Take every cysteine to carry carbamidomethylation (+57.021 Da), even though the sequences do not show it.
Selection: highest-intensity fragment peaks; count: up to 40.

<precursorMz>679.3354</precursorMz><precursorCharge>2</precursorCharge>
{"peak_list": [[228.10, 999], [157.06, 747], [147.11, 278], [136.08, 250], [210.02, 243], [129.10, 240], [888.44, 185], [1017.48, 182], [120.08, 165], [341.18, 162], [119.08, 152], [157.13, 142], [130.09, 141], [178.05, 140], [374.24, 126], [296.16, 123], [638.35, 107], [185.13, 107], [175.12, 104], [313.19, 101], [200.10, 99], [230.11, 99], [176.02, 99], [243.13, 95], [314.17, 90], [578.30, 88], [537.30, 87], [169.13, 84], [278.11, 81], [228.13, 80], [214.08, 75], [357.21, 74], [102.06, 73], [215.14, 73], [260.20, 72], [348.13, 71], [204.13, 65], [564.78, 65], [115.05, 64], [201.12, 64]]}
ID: (+42.01)-NALESYTYNIK - 99%
Mods: acetylation on the N-terminus
Matched intensity: 75%
Backbone bonds with an ion: 9 of 10
Species: Homo sapiens
Fragment ions: {"y1": 147.11, "y2": 260.20, "y3": 374.24, "y4": 537.30, "y5": 638.35, "y7": 888.44, "y8": 1017.48, "b1": 157.06, "b2": 228.10, "b3": 341.18, "y1-H2O": 129.10, "y1-NH3": 130.09, "y3-NH3": 357.21, "a2": 200.10, "a3": 313.19, "int(AL-CO)": 157.13, "int(AL)": 185.13, "int(LE-CO)": 215.14, "int(NI)": 228.13, "int(LE)": 243.13, "int(YN)": 278.11, "int(ALE-H2O)": 296.16, "int(ALE)": 314.17, "immonium E": 102.06, "immonium Y": 136.08}

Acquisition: The sample comes from Homo sapiens. Post-mortem brain tissue from a person with dementia was separated by ultracentrifugation into soluble and aggregated (amyloidal plaque) protein fractions to profile their proteomes and protein deamidation. Tryptic peptides of each preparation were fractionated by ERLIC and each fraction analysed by LC-MS/MS. The peptides result from digestion with trypsin. The spectra were recorded with HCD fragmentation.